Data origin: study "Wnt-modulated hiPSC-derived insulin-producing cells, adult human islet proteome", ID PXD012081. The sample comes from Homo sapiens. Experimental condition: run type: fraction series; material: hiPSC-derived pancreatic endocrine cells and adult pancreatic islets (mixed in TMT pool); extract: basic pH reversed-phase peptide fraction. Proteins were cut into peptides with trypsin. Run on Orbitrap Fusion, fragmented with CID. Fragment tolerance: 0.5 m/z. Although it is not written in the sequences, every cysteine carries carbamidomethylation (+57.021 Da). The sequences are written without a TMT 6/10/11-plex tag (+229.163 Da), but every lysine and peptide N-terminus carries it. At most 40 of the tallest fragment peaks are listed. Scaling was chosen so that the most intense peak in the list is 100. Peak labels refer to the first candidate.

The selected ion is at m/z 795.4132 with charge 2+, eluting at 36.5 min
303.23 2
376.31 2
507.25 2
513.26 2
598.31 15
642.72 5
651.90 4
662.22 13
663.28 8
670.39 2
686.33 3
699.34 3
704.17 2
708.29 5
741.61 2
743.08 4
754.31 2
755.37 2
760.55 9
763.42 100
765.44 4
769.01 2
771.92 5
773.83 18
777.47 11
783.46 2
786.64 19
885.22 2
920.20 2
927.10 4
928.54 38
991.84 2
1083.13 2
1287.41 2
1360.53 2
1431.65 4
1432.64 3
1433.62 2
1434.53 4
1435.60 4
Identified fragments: 303.23 is y2 +QR | 760.55 is y6 | 928.54 is y8 +PA | 662.22 is b4 | 741.61 is b5-H2O | 786.64 is p-H2O++
Best hit: AM(+15.99)VDPAQTVEQR, 0.90
Theoretical neutral mass: 1588.8082 Da
Matched intensity: 26%
Bonds covered: 3 of 11
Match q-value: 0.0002
Species: Homo sapiens
Precursor neutral mass: 1588.812 Da
Residues the ladder does not order: A1-D4, P5-A6, Q7-E10, Q11-R12